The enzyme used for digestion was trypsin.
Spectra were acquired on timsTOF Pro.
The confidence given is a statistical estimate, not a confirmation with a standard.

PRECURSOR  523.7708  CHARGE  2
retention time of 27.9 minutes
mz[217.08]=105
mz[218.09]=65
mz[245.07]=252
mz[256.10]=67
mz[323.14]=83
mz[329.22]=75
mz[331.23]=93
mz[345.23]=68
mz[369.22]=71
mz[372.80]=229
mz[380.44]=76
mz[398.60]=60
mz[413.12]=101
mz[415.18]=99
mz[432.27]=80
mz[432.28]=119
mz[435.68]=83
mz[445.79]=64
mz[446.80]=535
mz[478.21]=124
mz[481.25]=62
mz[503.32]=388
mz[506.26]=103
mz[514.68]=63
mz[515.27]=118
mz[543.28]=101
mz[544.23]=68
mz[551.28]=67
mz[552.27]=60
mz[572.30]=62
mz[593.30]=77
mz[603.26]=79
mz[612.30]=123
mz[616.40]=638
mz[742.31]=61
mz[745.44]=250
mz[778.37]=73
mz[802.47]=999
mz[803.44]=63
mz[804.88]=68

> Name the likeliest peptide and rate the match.
DEGELATALK (99%)

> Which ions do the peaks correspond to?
{"y3 +ALK": 331.23, "y4 +T": 432.28, "y5 +A": 503.32, "y6 +L": 616.40, "y7 +E": 745.44, "y8 +G": 802.47, "b2 +DE": 245.07, "b5 +GEL": 544.23, "a2": 217.08, "precursor-NH3++": 515.27}

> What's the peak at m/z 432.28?
m/z 432.28 is y4: the last 4 residues (TALK), charge 1+.

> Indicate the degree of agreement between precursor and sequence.
Computed m/z 523.7719, giving -2.0 ppm error.

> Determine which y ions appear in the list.
y3, y4, y5, y6, y7 and y8.